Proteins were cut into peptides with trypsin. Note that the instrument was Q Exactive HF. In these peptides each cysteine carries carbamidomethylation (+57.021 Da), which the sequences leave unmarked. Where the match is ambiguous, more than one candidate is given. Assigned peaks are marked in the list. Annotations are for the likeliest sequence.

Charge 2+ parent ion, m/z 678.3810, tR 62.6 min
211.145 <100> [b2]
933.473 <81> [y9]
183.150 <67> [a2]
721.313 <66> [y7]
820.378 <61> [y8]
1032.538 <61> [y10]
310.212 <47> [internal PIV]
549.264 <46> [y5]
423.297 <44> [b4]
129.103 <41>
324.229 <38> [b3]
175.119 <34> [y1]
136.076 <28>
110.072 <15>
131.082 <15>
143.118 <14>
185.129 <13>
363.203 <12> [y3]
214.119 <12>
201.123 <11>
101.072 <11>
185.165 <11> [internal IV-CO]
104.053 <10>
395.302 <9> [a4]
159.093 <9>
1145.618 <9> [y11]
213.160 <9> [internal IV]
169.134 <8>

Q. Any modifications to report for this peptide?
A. No, nothing to report.

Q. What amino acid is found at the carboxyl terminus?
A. Arginine, R.

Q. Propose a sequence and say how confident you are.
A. LPIVLVGDGETSR 90% or LPLVLVGDGETSR 10%
Mass alone cannot separate the I and L versions.

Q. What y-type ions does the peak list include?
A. y1, y3, y5, y7, y8, y9, y10 and y11.

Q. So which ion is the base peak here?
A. Peak m/z 211.145 -> b2: the first 2 residues (LP), charge 1+.

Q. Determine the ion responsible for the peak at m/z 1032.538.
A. m/z 1032.538 is assigned as y10, that is, the last 10 residues (VLVGDGETSR), charge 1+.